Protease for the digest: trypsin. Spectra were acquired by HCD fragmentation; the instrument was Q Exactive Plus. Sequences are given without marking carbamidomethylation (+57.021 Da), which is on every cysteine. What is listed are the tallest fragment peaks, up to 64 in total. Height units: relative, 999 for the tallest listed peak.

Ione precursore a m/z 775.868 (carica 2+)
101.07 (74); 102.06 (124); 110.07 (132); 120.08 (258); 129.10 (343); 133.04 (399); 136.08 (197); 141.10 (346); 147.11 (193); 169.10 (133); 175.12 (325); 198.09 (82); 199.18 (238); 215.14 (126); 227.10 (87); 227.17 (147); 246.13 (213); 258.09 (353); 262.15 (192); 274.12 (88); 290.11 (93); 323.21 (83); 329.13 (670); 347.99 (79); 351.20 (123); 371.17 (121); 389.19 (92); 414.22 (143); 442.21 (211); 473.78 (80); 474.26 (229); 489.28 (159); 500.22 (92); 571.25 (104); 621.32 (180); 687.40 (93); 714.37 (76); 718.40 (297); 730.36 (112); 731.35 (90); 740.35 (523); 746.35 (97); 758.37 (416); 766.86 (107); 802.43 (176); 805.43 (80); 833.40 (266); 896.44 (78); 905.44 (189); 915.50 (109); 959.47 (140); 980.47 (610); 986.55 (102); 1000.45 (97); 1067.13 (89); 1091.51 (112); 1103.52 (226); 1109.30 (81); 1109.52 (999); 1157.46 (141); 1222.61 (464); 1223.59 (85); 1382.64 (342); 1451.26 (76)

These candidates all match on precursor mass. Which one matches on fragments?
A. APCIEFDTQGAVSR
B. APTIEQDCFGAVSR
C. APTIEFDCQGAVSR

Final answer: A, APCIEFDTQGAVSR. How many b and y ions does each candidate match? 14 for A, 6 for B and 7 for C.

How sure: high, 99%
Peak labels:
175.12 y1
262.15 y2
489.28 y5
718.40 y7
833.40 y8
980.47 y9
1109.52 y10
1222.61 y11
1382.64 y12
740.35 y13++
169.10 b2
329.13 b3
442.21 b4
571.25 b5
1091.51 y10-H2O
731.35 y13-H2O++
141.10 a2
414.22 a4
766.86 precursor-H2O++
246.13 internal CI-CO
258.09 internal PC
274.12 internal CI
371.17 internal PCI
500.22 internal PCIE
101.07 Q immonium
102.06 E immonium
120.08 F immonium
133.04 C(cam) immonium